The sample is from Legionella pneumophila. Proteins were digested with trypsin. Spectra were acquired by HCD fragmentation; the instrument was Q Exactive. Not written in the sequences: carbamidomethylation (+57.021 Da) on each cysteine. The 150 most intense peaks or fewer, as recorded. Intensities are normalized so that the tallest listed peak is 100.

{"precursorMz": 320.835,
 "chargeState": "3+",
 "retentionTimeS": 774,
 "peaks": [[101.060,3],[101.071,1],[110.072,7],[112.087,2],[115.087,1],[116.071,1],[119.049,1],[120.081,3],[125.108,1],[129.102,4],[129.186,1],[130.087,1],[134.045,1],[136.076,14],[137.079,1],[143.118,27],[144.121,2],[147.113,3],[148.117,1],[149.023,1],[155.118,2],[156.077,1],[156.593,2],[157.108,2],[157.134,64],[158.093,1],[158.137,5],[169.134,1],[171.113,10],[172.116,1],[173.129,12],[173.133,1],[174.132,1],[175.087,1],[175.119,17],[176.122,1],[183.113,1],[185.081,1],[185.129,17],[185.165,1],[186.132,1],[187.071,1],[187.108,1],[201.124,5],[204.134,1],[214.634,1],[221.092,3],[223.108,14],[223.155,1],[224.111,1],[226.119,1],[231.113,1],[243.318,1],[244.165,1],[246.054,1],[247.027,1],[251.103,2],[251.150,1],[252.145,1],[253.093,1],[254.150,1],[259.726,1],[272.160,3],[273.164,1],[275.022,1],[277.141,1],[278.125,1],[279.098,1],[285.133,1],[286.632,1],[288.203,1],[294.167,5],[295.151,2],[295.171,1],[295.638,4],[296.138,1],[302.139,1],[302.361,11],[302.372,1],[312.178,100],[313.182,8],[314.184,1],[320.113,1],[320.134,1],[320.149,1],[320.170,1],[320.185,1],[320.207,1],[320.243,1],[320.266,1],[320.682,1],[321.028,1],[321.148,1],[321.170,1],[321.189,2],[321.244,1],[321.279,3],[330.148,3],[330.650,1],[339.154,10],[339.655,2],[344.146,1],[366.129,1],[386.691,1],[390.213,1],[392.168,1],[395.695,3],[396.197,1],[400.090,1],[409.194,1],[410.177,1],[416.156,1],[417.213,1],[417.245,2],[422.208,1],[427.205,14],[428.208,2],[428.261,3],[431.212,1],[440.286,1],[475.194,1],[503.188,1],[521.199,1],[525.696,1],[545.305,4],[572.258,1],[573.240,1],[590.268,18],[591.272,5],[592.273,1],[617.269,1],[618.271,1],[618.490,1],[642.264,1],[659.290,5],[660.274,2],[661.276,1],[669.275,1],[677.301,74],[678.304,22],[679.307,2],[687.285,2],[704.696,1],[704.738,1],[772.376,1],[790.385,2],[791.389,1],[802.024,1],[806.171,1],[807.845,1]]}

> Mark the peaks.
y(2) at 312.178, y(5) at 677.301, internal AL-CO at 157.134, a(2) at 143.118, y(5)+i at 678.304, y(4) at 590.268, y(1) at 175.119, internal AL at 185.129, internal SY-CO at 223.108, y(3) at 427.205, imm Y at 136.076, internal LS-CO at 173.129, b(2) at 171.113, y(5)²⁺ at 339.154, y(2)+i at 313.182, imm H at 110.072, internal LS at 201.124, y(5)-H2O at 659.290, y(2)-H2O at 294.167, internal AL-CO+i at 158.137, y(4)+i at 591.272, y(4)²⁺ at 295.638, y(6)²⁺ at 395.695, y(5)-H2O²⁺ at 330.148, internal ALS at 272.160, y(6) at 790.385, y(2)-NH3 at 295.151, y(5)+2i at 679.307, y(2)²⁺ at 156.593, y(5)-NH3 at 660.274, y(5)²⁺+i at 339.655, a(2)+i at 144.121, imm R-NH3 at 112.087, y(1)-H2O at 157.108, internal SY at 251.103, y(3)+i at 428.208, y(6)²⁺+i at 396.197, internal ALS-H2O at 254.150, y(1)-NH3 at 158.093, internal SY-CO+i at 224.111, y(6)-H2O²⁺ at 386.691, internal AL+i at 186.132, y(1)+i at 176.122, y(5)-H2O²⁺+i at 330.650, y(3)-H2O at 409.194, internal SYD at 366.129, y(5)-NH3+i at 661.276, y(6)+i at 791.389, y(3)-NH3 at 410.177, internal LS-H2O at 183.113, internal DH at 253.093, internal SYDH at 503.188, y(4)+2i at 592.273, internal YD at 279.098, internal LS-CO+i at 174.132, y(7)²⁺ at 431.212, y(7)-H2O²⁺ at 422.208, y(2)+2i at 314.184, y(6)-H2O at 772.376, imm Y+i at 137.079, y(4)-H2O at 572.258, y(4)²⁺+i at 296.138, internal ALS+i at 273.164, internal YDH at 416.156, b(2)+i at 172.116, y(4)-NH3 at 573.240, y(2)-H2O+i at 295.171, y(4)-H2O²⁺ at 286.632

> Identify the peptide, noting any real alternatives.
VALSYDHR (99%)

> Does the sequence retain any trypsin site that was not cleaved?
Zero missed sites.